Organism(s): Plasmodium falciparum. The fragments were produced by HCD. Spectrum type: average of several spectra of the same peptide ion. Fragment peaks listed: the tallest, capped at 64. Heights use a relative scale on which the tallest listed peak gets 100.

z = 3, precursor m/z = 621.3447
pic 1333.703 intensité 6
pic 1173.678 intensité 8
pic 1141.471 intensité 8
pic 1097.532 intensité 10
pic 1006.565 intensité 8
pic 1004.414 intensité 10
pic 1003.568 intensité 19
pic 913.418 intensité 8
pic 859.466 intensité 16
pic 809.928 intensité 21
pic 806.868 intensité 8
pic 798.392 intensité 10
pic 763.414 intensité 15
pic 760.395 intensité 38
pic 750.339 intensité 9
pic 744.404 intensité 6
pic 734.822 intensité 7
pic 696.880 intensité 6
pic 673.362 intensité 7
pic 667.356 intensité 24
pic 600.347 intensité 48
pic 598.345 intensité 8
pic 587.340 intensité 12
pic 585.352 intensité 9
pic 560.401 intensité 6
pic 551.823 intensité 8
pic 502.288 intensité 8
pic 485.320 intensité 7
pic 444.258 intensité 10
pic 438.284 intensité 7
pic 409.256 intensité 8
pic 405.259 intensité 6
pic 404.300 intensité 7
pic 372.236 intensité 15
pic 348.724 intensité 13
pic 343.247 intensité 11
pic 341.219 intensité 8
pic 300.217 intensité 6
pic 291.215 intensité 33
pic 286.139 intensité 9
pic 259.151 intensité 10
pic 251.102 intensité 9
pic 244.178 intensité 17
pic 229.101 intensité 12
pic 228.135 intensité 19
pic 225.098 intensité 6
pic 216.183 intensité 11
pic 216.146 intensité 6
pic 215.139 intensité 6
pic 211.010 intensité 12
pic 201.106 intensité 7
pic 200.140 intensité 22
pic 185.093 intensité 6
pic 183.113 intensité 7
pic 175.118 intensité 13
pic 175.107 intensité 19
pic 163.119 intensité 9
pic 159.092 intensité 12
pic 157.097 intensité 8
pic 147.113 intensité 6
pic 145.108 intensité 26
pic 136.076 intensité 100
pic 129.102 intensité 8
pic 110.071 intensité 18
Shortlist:
* [+144.1021]-VVWC[+57.0215]AVGEQELRK[+144.1021] (near certain, 98%)
Calculated mass: 1861.0124 Da | Explained intensity: 37% | Order not shown by the fragments: G7-E8, Q9-E10, L11-R12
Peak assignments: 145.108 intact tag, 159.092 Imm-W, 216.183 a1, 228.135 internal AVG, 244.178 b1, 286.139 internal VGE, 291.215 y1, 343.247 b2, 409.256 y5^2, 502.288 y7^2, 551.823 y8^2, 560.401 y3, 587.340 y9^2, 667.356 y10^2, 760.395 b5, 809.928 y12^2, 859.466 b6, 1003.568 y7, 1173.678 y9, 1333.703 y10